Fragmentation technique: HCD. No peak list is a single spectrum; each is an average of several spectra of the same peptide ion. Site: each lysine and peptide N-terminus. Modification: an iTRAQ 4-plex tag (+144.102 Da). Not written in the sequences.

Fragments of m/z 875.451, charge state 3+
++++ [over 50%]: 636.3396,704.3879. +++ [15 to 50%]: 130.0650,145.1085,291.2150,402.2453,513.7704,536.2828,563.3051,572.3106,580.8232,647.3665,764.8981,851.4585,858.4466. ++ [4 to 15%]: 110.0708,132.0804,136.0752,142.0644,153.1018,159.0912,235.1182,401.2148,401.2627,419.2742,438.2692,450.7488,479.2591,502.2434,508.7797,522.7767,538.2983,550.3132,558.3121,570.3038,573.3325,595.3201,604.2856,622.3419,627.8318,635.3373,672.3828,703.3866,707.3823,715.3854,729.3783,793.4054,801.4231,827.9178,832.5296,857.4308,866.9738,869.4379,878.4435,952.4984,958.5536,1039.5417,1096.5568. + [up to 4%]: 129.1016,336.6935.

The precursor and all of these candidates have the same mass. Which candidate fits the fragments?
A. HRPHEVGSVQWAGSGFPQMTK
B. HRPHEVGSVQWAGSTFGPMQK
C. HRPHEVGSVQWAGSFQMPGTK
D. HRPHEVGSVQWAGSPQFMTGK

Answer: B

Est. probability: 99%
Explained peaks: b10 2+ at 636.3396, y5 at 704.3879, y4 at 647.3665, b8-H2O 2+ at 513.7704, y1 at 291.2150, y6 at 851.4585, b9-H2O 2+ at 563.3051, y2-NH3 at 402.2453, b12 2+ at 764.8981, b9 2+ at 572.3106, tag ion at 145.1085, b11 2+ at 729.3783, b2 at 438.2692, y3 at 550.3132, b8 2+ at 522.7767, y2-H2O at 401.2627, y7 at 952.4984, y9 at 1096.5568, b6 2+ at 450.7488, b5 2+ at 401.2148, b5 at 801.4231, b7 2+ at 479.2591, b4 at 672.3828, b13 2+ at 793.4054, imm(W) at 159.0912, imm(H) at 110.0708, b14-H2O 2+ at 827.9178, b10-NH3 2+ at 627.8318, b15-H2O 2+ at 878.4435, y2 at 419.2742, y8 at 1039.5417, int(PH) at 235.1182, b4 2+ at 336.6935